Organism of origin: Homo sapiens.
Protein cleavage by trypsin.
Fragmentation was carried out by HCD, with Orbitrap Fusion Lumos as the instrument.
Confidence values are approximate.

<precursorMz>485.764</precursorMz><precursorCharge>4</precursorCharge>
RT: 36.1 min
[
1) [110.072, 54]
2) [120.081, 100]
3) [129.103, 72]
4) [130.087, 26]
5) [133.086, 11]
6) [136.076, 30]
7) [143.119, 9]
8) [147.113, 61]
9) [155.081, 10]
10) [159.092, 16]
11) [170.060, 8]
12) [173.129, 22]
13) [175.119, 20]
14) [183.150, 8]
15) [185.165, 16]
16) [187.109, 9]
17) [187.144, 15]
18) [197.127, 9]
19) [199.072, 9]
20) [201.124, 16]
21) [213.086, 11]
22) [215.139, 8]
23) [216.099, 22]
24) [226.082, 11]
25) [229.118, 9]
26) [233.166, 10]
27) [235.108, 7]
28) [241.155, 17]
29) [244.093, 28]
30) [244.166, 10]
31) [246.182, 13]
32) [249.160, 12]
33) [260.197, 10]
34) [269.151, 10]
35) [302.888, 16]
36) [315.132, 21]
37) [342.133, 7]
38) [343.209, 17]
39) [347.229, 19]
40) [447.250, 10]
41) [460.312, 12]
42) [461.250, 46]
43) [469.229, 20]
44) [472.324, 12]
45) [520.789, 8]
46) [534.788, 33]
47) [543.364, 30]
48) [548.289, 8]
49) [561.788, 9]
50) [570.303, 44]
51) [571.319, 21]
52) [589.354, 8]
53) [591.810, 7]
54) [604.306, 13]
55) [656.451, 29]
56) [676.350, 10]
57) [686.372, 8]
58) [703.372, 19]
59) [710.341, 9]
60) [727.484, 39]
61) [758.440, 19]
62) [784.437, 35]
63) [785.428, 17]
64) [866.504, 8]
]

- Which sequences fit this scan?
  * RVSLDVNHFAPDELTVK (99%)

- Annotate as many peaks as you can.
  120.081 -> imm. F; 129.103 -> y1-H2O; 147.113 -> y1; 110.072 -> imm. H; 461.250 -> b8^2; 570.303 -> b10^2; 784.437 -> b7; 534.788 -> b9^2; 130.087 -> y1-NH3; 173.129 -> int(SL-CO); 571.319 -> b5; 347.229 -> y3; 343.209 -> b3; 201.124 -> int(SL); 187.144 -> int(LT-CO); 246.182 -> y2; 460.312 -> y4; 213.086 -> int(PD); 676.350 -> b12^2; 197.127 -> int(LT-H2O); 187.109 -> int(VS); 229.118 -> int(LD); 561.788 -> b10-NH3^2; 215.139 -> int(LT); 686.372 -> y6-H2O; 589.354 -> y5; 342.133 -> int(PDE)